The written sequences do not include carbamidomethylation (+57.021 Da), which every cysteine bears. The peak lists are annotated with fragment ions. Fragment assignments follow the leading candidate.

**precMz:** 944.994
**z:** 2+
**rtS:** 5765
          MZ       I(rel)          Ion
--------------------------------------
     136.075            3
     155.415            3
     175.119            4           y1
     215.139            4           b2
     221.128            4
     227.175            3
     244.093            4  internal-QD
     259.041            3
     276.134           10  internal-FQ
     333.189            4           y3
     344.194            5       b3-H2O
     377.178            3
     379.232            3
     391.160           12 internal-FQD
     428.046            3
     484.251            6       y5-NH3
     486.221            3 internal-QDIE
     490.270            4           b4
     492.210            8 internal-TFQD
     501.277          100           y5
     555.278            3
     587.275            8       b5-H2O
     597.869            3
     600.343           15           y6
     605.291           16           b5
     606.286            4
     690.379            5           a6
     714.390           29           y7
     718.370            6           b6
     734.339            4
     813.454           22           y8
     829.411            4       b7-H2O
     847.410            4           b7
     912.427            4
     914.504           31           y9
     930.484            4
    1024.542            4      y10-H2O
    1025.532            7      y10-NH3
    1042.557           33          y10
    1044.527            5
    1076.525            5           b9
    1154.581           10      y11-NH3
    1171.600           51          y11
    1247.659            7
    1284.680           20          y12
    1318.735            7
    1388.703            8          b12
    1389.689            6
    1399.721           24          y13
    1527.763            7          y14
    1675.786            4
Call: ITFQDIEQTVNVPAGTR
Reliability: 0.99
Mods: none
Intensity explained: 86%
Bond coverage: 13 of 16
Protein match: 2Fe-2S iron-sulfur cluster binding domain-containing protein (JAZ07_01795, A0A9E4K9P2)
Position in protein: 6-22
Order taken from the database: I1-T2, P13-A14, G15-T16

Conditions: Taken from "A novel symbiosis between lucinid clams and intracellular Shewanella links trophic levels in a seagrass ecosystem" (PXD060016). Metaproteomic study of gill tissue from the lucinid clam Loripes orbiculatus collected in intertidal seagrass meadows at two sites, characterising the sulfur-oxidizing symbiont and a novel intracellular Shewanella symbiont. Twenty specimens (10 per site) were analysed. Experimental condition: organism: Loripes orbiculatus with symbionts (Candidatus Thiodiazotropha taylori, Shewanella sp.); material: gill tissue; setting: intertidal seagrass sediment. Proteolysis was carried out with trypsin. The measurements used Q Exactive HF as the mass spectrometer and HCD for fragmentation.